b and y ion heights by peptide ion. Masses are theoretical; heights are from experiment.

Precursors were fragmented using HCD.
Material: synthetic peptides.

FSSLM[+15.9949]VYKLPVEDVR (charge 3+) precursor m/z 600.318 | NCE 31
175.119 18 y1
235.108 23 b2
274.187 48 y2
357.693 34 y6++
389.214 8 y3
486.747 30 b8++
518.257 20 y4
559.814 3 y9++
582.259 4 b5
591.815 2 b10++
609.348 10 y10++
617.325 20 y5
681.328 4 b6
682.866 28 y11++
714.378 100 y6
739.408 8 y12++
782.924 40 y13++
826.440 37 y14++
827.462 38 y7
844.391 9 b7
955.557 17 y8
972.486 7 b8
1085.570 3 b9
1118.620 18 y9
1217.689 3 y10

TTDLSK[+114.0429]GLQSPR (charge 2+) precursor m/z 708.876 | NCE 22
203.103 10 b2
272.172 43 y2
318.130 27 b3
359.204 75 y3
431.214 20 b4
487.262 35 y4
493.773 9 y8++
518.246 14 b5
550.315 29 y9++
600.346 16 y5
607.828 71 y10++
657.368 100 y6
658.352 28 y11++
760.384 39 b6
817.405 12 b7
899.506 36 y7
930.489 25 b8
986.538 64 y8
1058.548 51 b9
1099.622 12 y9
1145.580 32 b10
1214.649 17 y10

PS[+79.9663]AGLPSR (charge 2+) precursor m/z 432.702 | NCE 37
175.119 81 y1
262.151 7 y2
265.058 14 b2
359.204 100 y3
393.117 3 b4
472.288 12 y4
529.309 49 y5
600.346 65 y6
767.345 4 y7

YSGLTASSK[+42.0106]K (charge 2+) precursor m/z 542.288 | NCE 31
147.113 4 y1
251.103 29 b2
308.124 26 b3
317.218 12 y2
332.187 1 y6++
404.250 14 y3
421.208 3 b4
491.282 31 y4
522.256 2 b5
562.320 40 y5
593.293 1 b6
663.367 100 y6
776.451 13 y7
833.473 84 y8
920.505 59 y9

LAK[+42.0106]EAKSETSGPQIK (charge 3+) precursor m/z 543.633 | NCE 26
147.113 3 y1
185.128 14 b2
260.197 2 y2
315.184 2 y6++
342.208 1 b6++
355.234 13 b3
365.708 3 y7++
385.724 1 b7++
450.245 6 b8++
484.277 4 b4
485.308 5 y4
500.769 5 b9++
542.330 10 y5
555.314 4 b5
572.796 1 b11++
573.312 12 y11++
629.362 17 y6
637.833 31 y12++
683.409 2 b6
685.352 3 b13++
722.886 100 y13++
730.409 15 y7
758.404 69 y14++
770.441 1 b7
859.452 3 y8
899.483 3 b8
946.484 7 y9
1145.616 2 y11

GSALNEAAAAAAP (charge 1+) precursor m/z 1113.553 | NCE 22
643.305 5 b7
714.342 12 b8
785.379 20 y9
856.416 42 b10
927.453 100 b11

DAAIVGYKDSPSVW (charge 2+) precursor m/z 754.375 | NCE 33
187.071 43 b2
205.097 26 y1
258.108 100 b3
304.166 8 y2
371.193 30 b4
470.261 4 b5
488.250 9 y4
527.282 4 b6
575.282 2 y5
690.346 2 b7
818.404 6 y7
933.468 12 b9
981.468 3 y8
1020.500 8 b10
1038.489 16 y9
1117.552 1 b11
1137.557 14 y10
1204.584 3 b12
1250.642 1 y11
1303.653 2 b13